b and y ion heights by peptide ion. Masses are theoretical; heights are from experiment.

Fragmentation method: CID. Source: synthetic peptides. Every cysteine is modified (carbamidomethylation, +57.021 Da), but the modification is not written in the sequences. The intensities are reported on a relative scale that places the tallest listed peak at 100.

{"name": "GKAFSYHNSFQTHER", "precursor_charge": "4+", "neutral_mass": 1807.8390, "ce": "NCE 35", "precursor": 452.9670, "peak_list": {"129.084": [2, "b3++"],"175.119": [2, "y1+"],"186.124": [8, "b2+"],"221.114": [2, "y3++"],"257.161": [2, "b3+"],"271.638": [2, "y4++"],"304.162": [4, "y2+"],"385.848": [7, "y9+++"],"396.195": [5, "b7++"],"409.201": [2, "y6++"],"440.202": [8, "y10+++"],"441.220": [10, "y3+"],"469.213": [9, "y11+++"],"491.261": [1, "b5+"],"496.733": [3, "b9++"],"502.569": [2, "b13+++"],"509.739": [13, "y8++"],"518.236": [22, "y12+++"],"542.268": [100, "y4+"],"545.583": [2, "b14+++"],"570.267": [6, "b10++"],"578.268": [10, "y9++"],"634.296": [3, "b11++"],"654.325": [2, "b6+"],"659.800": [4, "y10++"],"670.327": [4, "y5+"],"703.316": [21, "y11++"]}}

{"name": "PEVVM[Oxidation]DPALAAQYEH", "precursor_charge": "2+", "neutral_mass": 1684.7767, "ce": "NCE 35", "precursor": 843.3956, "peak_list": {"285.119": [3, "y2+"],"326.171": [14, "b3+"],"416.203": [1, "y7++"],"425.239": [9, "b4+"],"448.183": [9, "y3+"],"451.722": [2, "y8++"],"557.762": [6, "y10++"],"572.275": [12, "b5+"],"576.241": [7, "y4+"],"631.280": [3, "y11++"],"647.278": [25, "y5+"],"680.814": [5, "y12++"],"687.302": [59, "b6+"],"718.315": [36, "y6+"],"730.348": [8, "y13++"],"784.355": [1, "b7+"],"794.869": [3, "y14++"],"831.400": [6, "y7+"],"855.392": [6, "b8+"],"902.437": [4, "y8+"],"968.476": [22, "b9+"],"999.489": [100, "y9+"],"1039.513": [17, "b10+"],"1110.550": [11, "b11+"],"1114.516": [34, "y10+"],"1238.609": [10, "b12+"],"1261.552": [33, "y11+"],"1360.620": [23, "y12+"],"1401.672": [7, "b13+"],"1459.689": [8, "y13+"],"1530.714": [20, "b14+"]}}

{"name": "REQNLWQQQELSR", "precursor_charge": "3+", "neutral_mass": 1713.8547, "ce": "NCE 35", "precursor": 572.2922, "peak_list": {"175.119": [10, "y1+"],"262.151": [24, "y2+"],"286.151": [4, "b2+"],"316.672": [4, "y5++"],"321.172": [8, "b5++"],"375.235": [27, "y3+"],"380.701": [12, "y6++"],"414.210": [69, "b3+"],"444.730": [27, "y7++"],"478.241": [31, "b7++"],"504.278": [41, "y4+"],"528.253": [47, "b4+"],"537.770": [43, "y8++"],"542.270": [61, "b8++"],"594.312": [6, "y9++"],"606.299": [35, "b9++"],"632.336": [43, "y5+"],"641.337": [100, "b5+"],"651.333": [6, "y10++"],"670.821": [43, "b10++"],"715.363": [4, "y11++"],"727.363": [49, "b11++"],"760.395": [67, "y6+"],"770.879": [12, "b12++"],"779.884": [2, "y12++"],"827.416": [31, "b6+"],"888.453": [53, "y7+"],"955.474": [12, "b7+"],"1074.533": [8, "y8+"],"1083.533": [2, "b8+"]}}

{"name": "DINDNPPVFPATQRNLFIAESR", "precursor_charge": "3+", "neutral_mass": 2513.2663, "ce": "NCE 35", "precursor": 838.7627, "peak_list": {"458.188": [3, "b4+"],"572.231": [8, "b5+"],"669.284": [1, "b6+"],"722.383": [2, "y6+"],"751.907": [11, "y13++"],"825.442": [11, "y14++"],"865.405": [2, "b8+"],"923.502": [20, "y16++"],"972.029": [100, "y17++"],"1012.473": [2, "b9+"],"1029.050": [18, "y18++"],"1086.563": [9, "y19++"],"1143.585": [6, "y20++"]}}

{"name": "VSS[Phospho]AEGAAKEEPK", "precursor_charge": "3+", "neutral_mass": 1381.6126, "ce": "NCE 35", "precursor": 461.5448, "peak_list": {"147.113": [4, "y1+"],"187.108": [3, "b2+"],"244.166": [100, "y2+"],"251.629": [2, "y4++"],"315.676": [2, "y5++"],"351.195": [5, "y6++"],"354.106": [1, "b3+"],"373.208": [5, "y3+"],"415.224": [52, "y8++"],"425.143": [14, "b4+"],"441.192": [5, "b9++"],"479.746": [15, "y9++"],"502.251": [8, "y4+"],"505.713": [5, "b10++"],"515.264": [25, "y10++"],"554.186": [6, "b5+"],"570.234": [62, "b11++"],"598.763": [34, "y11++"],"611.207": [2, "b6+"],"618.761": [3, "b12++"],"630.346": [3, "y5+"],"642.279": [99, "y12++"],"701.383": [4, "y6+"],"753.281": [2, "b8+"],"829.441": [4, "y8+"]}}

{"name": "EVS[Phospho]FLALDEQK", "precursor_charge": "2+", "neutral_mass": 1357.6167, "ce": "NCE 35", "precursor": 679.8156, "peak_list": {"229.118": [1, "b2+"],"275.171": [3, "y2+"],"352.185": [1, "y6++"],"396.117": [2, "b3+"],"404.214": [8, "y3+"],"408.727": [3, "y7++"],"482.261": [3, "y8++"],"519.241": [100, "y4+"],"543.185": [7, "b4+"],"565.760": [6, "y9++"],"615.294": [9, "y10++"],"632.325": [68, "y5+"],"656.269": [13, "b5+"],"703.362": [85, "y6+"],"727.306": [4, "b6+"],"816.446": [25, "y7+"],"840.390": [7, "b7+"],"955.417": [5, "b8+"],"963.515": [8, "y8+"],"1084.460": [3, "b9+"],"1130.513": [11, "y9+"],"1212.518": [2, "b10+"]}}

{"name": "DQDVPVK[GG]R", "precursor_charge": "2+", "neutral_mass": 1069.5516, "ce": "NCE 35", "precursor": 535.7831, "peak_list": {"175.119": [2, "y1+"],"244.093": [8, "b2+"],"307.193": [1, "y4++"],"356.727": [1, "y5++"],"359.120": [21, "b3+"],"414.240": [2, "y6++"],"417.257": [6, "y2+"],"458.188": [51, "b4+"],"478.270": [6, "y7++"],"516.325": [12, "y3+"],"613.378": [100, "y4+"],"654.309": [1, "b6+"],"712.446": [8, "y5+"],"827.473": [15, "y6+"],"896.447": [3, "b7+"]}}

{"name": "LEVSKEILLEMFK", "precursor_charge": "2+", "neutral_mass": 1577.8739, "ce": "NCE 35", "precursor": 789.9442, "peak_list": {"243.134": [15, "b2+"],"294.181": [9, "y2+"],"342.202": [5, "b3+"],"343.690": [3, "b6++"],"425.222": [21, "y3+"],"429.234": [8, "b4+"],"447.262": [3, "y7++"],"456.774": [2, "b8++"],"554.264": [24, "y4+"],"557.329": [7, "b5+"],"575.831": [12, "y9++"],"577.837": [3, "b10++"],"619.347": [17, "y10++"],"643.357": [2, "b11++"],"667.348": [28, "y5+"],"668.881": [63, "y11++"],"686.372": [16, "b6+"],"716.891": [4, "b12++"],"733.402": [9, "y12++"],"780.432": [100, "y6+"],"799.456": [9, "b7+"],"893.516": [33, "y7+"],"912.540": [19, "b8+"],"1022.559": [67, "y8+"],"1025.624": [18, "b9+"],"1150.654": [19, "y9+"],"1154.667": [20, "b10+"],"1237.686": [48, "y10+"],"1285.707": [13, "b11+"],"1336.755": [13, "y11+"],"1432.776": [9, "b12+"]}}

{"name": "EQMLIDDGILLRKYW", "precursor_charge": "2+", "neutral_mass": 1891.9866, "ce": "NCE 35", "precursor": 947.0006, "peak_list": {"368.160": [5, "y2+"],"389.149": [5, "b3+"],"496.255": [5, "y3+"],"502.233": [6, "b4+"],"524.819": [3, "y8++"],"582.332": [3, "y9++"],"615.317": [7, "b5+"],"639.846": [2, "y10++"],"652.357": [22, "y4+"],"696.388": [4, "y11++"],"699.376": [2, "b12++"],"730.344": [5, "b6+"],"752.930": [8, "y12++"],"763.424": [3, "b13++"],"765.441": [17, "y5+"],"818.450": [21, "y13++"],"845.371": [68, "b7+"],"878.525": [26, "y6+"],"882.479": [8, "y14++"],"902.392": [3, "b8+"],"991.609": [4, "y7+"],"1015.477": [3, "b9+"],"1048.630": [100, "y8+"],"1128.561": [3, "b10+"],"1163.657": [44, "y9+"],"1241.645": [2, "b11+"],"1278.684": [38, "y10+"],"1391.768": [21, "y11+"],"1397.746": [7, "b12+"],"1504.852": [7, "y12+"],"1525.841": [5, "b13+"],"1635.893": [4, "y13+"]}}

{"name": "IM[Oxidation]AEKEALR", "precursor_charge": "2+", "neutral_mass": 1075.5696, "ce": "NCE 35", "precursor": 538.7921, "peak_list": {"175.119": [5, "y1+"],"244.645": [5, "y4++"],"261.127": [14, "b2+"],"332.164": [5, "b3+"],"359.240": [19, "y3+"],"408.732": [19, "y7++"],"461.206": [14, "b4+"],"482.250": [67, "y8++"],"488.283": [19, "y4+"],"616.378": [33, "y5+"],"718.344": [5, "b6+"],"745.420": [24, "y6+"],"816.457": [100, "y7+"],"902.465": [10, "b8+"]}}

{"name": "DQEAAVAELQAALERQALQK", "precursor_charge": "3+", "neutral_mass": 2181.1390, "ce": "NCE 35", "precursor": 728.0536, "peak_list": {"244.093": [7, "b2+"],"373.135": [6, "b3+"],"444.173": [6, "b4+"],"493.293": [2, "y8++"],"515.210": [8, "b5+"],"564.330": [1, "y10++"],"614.278": [8, "b6+"],"628.359": [4, "y11++"],"685.315": [8, "b7+"],"749.423": [16, "y13++"],"784.941": [71, "y14++"],"834.476": [64, "y15++"],"869.994": [69, "y16++"],"905.513": [64, "y17++"],"970.034": [100, "y18++"]}}

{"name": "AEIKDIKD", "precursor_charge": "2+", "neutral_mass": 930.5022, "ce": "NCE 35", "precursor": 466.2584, "peak_list": {"201.087": [38, "b2+"],"245.629": [2, "y4++"],"262.140": [9, "y2+"],"309.676": [1, "y5++"],"314.171": [6, "b3+"],"366.219": [69, "y6++"],"375.224": [100, "y3+"],"430.740": [1, "y7++"],"442.266": [5, "b4+"],"490.251": [6, "y4+"],"557.293": [79, "b5+"],"618.346": [10, "y5+"],"670.377": [12, "b6+"],"731.430": [11, "y6+"]}}

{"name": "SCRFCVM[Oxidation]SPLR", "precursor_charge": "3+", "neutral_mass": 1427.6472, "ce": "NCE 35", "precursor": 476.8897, "peak_list": {"175.119": [9, "y1+"],"193.132": [4, "y3++"],"236.648": [3, "y4++"],"248.070": [8, "b2+"],"276.123": [2, "b4++"],"288.203": [4, "y2+"],"310.165": [22, "y5++"],"356.139": [35, "b5++"],"359.699": [24, "y6++"],"385.256": [45, "y3+"],"404.171": [12, "b3+"],"405.673": [52, "b6++"],"439.715": [9, "y7++"],"472.288": [87, "y4+"],"513.249": [16, "y8++"],"522.707": [10, "b8++"],"551.240": [11, "b4+"],"571.233": [2, "b9++"],"591.300": [66, "y9++"],"619.323": [100, "y5+"],"627.775": [3, "b10++"],"671.315": [11, "y10++"],"711.270": [23, "b5+"],"718.392": [19, "y6+"],"810.339": [21, "b6+"],"878.422": [2, "y7+"],"957.374": [2, "b7+"]}}